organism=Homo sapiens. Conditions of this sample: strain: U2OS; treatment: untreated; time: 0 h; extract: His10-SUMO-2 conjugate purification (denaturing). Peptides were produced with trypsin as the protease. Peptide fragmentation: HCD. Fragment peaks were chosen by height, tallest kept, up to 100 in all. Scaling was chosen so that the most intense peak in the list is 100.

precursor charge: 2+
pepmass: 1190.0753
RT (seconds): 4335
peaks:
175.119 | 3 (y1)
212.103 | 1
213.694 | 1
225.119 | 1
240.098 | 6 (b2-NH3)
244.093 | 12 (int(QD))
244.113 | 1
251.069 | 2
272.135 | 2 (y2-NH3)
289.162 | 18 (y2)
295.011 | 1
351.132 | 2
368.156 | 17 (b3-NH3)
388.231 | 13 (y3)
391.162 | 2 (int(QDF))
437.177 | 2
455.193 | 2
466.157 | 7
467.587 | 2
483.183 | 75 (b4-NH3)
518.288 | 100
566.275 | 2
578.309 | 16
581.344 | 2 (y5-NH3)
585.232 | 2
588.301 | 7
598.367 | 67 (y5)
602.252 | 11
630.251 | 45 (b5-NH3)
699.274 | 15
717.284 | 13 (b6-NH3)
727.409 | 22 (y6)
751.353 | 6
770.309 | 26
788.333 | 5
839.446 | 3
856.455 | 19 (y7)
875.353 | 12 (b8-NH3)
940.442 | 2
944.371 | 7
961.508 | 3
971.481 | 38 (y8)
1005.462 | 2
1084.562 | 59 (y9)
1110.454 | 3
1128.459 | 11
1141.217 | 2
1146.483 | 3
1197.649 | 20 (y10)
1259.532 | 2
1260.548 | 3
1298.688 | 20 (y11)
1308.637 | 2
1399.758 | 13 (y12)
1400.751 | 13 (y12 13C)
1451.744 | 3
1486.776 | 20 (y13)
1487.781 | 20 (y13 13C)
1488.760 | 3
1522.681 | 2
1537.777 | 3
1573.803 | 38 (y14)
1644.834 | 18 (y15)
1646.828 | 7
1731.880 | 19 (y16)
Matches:
#1 QQQDFSASSTTILDEEPIVNR at M+1, 85%
Mods: none
Protein match: U4/U6.U5 tri-snRNP-associated protein 1 (SART1, O43290)
Residues: 616-636
Protein's organism: Homo sapiens
Observed mass: 2378.136 Da (M+1 peak)
Stretches of unproven order: Q1-F5, P17-I18